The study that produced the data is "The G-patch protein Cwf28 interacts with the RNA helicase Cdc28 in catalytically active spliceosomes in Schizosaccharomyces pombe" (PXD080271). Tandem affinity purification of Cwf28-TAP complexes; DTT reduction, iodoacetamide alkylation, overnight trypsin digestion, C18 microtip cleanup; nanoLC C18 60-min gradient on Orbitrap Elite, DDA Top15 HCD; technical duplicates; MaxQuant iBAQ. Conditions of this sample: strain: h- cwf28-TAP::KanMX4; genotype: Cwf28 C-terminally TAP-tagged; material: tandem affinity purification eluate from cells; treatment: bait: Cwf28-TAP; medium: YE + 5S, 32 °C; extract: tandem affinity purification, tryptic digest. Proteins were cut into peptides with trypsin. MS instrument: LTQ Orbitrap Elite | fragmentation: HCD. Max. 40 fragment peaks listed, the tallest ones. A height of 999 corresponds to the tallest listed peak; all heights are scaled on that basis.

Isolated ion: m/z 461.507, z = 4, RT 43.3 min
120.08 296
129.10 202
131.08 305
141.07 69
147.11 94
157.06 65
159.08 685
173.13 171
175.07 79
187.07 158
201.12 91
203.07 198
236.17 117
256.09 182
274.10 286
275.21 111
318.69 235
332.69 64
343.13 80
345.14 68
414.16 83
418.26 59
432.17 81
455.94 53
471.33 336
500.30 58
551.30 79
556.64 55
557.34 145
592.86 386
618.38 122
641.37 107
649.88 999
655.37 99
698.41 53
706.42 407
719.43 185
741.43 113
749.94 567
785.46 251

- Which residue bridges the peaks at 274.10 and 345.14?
  The gap comes to 71.04. The residue that fits is alanine (A), residue mass 71.04.

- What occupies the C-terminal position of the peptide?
  Residue: lysine (K).

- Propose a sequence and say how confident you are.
  1) ASDASLNAERPLFPVKK 99%

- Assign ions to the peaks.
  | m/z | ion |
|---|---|
| 649.88 | y11++ |
| 159.08 | b2 |
| 749.94 | y13++ |
| 706.42 | y12++ |
| 592.86 | y10++ |
| 471.33 | y4 |
| 131.08 | a2 |
| 120.08 | Imm-F |
| 274.10 | b3 |
| 785.46 | y14++ |
| 129.10 | y1-H2O |
| 203.07 | int(SD) |
| 256.09 | b3-H2O |
| 173.13 | int(SL-CO) |
| 187.07 | int(DA) |
| 557.34 | y9++ |
| 236.17 | y4++ |
| 741.43 | y13-NH3++ |
| 275.21 | y2 |
| 641.37 | y11-NH3++ |
| 147.11 | y1 |
| 201.12 | int(SL) |
| 414.16 | b5-H2O |
| 432.17 | b5 |
| 175.07 | int(SD-CO) |
| 141.07 | b2-H2O |
| 345.14 | b4 |
| 500.30 | y13+++ |

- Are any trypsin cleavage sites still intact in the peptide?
  1 skipped, after K16.

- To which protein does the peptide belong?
  Pre-mRNA-splicing factor cwf5 (cwf5, O59800), residues 175 to 191.

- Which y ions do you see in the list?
  y1, y2, y4, y9, y10, y11, y12, y13 and y14.